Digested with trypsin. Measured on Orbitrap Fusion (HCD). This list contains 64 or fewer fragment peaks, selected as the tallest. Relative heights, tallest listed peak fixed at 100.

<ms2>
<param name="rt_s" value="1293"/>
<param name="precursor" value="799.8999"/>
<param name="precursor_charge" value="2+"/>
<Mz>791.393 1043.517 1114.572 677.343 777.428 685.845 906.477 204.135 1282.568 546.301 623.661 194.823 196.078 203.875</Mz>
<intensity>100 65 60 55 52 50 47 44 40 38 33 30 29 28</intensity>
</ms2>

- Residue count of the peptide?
  Residue count: 15.

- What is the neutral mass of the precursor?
  1597.785 Da, from (m/z − 1.00728) × 2.

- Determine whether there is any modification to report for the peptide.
  None.

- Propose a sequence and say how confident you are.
  VEQQAHEFAGGQLGK
Chance of being right: 99%

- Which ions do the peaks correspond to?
  y2 (204.135), y13-NH3²⁺ (677.343), y13²⁺ (685.845), y8 (777.428), parent-NH3²⁺ (791.393), y9 (906.477), y10 (1043.517), y11 (1114.572), b12 (1282.568)

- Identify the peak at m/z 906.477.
  The identity of the m/z 906.477 peak is y9: the last 9 residues (EFAGGQLGK), charge 1+.

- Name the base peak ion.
  The identity of the m/z 791.393 peak is parent-NH3²⁺: the whole peptide after loss of ammonia.

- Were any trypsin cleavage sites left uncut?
  Count: 0.